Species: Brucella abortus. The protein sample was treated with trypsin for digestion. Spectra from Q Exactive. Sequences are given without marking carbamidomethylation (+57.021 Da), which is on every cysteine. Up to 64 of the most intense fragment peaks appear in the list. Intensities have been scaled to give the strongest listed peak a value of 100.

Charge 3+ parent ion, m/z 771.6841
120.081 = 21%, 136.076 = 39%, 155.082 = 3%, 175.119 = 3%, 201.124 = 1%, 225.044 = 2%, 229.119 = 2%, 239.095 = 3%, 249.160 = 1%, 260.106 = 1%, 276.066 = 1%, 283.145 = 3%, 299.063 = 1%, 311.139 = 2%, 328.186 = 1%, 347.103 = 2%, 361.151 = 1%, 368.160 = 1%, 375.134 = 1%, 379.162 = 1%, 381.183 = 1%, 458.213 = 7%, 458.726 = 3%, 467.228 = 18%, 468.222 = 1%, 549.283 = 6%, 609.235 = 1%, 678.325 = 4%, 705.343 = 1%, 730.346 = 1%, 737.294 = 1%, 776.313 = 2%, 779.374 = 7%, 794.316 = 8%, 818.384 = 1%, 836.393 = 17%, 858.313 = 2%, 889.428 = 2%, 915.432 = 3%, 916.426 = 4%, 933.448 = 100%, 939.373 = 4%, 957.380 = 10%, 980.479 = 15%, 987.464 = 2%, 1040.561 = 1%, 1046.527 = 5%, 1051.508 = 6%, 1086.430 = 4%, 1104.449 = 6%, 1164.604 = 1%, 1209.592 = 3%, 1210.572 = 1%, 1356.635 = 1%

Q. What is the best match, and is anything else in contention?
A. {"VCDAYGAGYFYIPGTETCLR": 0.99}

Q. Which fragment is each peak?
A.
ion	m/z
F immonium	120.081
Y immonium	136.076
PG internal	155.082
y1	175.119
b2	260.106
CD internal	276.066
YF-CO internal	283.145
YF internal	311.139
CDA internal	347.103
GYF internal	368.160
b3	375.134
y6-H2O²⁺	381.183
y8²⁺	467.228
y4	549.283
b5	609.235
y5	678.325
b7	737.294
b8-H2O	776.313
y6	779.374
b8	794.316
y7-H2O	818.384
y7	836.393
y8-H2O	915.432
y8-NH3	916.426
y8	933.448
b9-H2O	939.373
b9	957.380
y9	1046.527
b10-H2O	1086.430
b10	1104.449
y10	1209.592
Likely co-fragmented peptide: YSQLAPLSMFEEK [z=2] - b3 379.162, y8 980.479, y9 1051.508, y10 1164.604